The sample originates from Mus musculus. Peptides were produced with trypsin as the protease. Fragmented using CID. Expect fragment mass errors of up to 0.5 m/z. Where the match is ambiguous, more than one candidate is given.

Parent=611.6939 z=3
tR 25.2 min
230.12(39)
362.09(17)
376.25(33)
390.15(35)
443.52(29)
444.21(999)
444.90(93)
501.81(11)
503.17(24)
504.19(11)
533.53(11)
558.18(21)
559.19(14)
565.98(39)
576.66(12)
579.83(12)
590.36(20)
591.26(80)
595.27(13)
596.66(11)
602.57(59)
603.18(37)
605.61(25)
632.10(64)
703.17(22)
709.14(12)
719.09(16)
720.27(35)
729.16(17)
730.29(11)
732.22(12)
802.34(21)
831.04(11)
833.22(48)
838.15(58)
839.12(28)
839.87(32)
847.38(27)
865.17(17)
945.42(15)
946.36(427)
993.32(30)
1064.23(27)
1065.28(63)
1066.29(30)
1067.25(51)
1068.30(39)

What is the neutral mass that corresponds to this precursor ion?
The m/z less the proton mass (1.00728), all multiplied by 3, is 1832.060 Da.

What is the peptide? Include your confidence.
{"(tmt)-SVSAEQDPGK(tmt)K(tmt)": "98%"}

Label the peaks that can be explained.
{"y1 +K(tmt)": 376.25, "y6²⁺": 565.98, "b3 +(tmt)-SVS": 503.17, "b7": 946.36, "y4²⁺ or y8³⁺": 444.21}

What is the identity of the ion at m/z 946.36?
It is b7 at m/z 946.36: the first 7 residues (SVSAEQD), charge 1+.